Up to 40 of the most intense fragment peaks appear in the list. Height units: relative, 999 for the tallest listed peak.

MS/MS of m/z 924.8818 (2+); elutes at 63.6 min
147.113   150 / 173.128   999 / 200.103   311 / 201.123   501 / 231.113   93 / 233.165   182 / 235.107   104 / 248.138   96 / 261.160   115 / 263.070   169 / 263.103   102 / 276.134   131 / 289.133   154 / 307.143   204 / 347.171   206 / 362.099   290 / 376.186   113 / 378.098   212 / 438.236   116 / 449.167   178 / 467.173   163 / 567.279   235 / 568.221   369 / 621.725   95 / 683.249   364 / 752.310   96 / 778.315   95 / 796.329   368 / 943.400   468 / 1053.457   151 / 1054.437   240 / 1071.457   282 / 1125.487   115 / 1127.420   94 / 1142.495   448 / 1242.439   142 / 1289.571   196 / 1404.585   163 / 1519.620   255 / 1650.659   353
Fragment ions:
147.113,y1
307.143,y2
467.173,y3
568.221,y4
683.249,y5
796.329,y6
943.400,y7
1071.457,y8
1142.495,y9
1289.571,y10
1404.585,y11
201.123,b2
778.315,b7
289.133,y2-H2O
1053.457,y8-H2O
1054.437,y8-NH3
173.128,a2
200.103,int(AQ)
233.165,int(FL-CO)
235.107,int(DF-CO)
248.138,int(QF-CO)
261.160,int(FL)
263.103,int(DF)
276.134,int(QF)
347.171,int(FAQ)
376.186,int(FLD)
Candidates:
1. TVM(ox)D(-h2o)DFAQFLDTC(cam)C(cam)K - uncertain
2. T(-h2o)VM(ox)DDFAQFLDTC(cam)C(cam)K - outside chance
Positional isomers that this scan does not fully resolve.
From protein: Albumin (Alb, P07724)
Residues: 570-584
Protein's organism: Mus musculus

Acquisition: The sample comes from Mus musculus. Sample conditions: genotype: wild type; material: platelet releasate; treatment: thrombin 0.5 U/ml; time: 5 min; sex: male. Proteins were cut into peptides with trypsin. Instrument used: Q Exactive HF. Fragmentation used: HCD.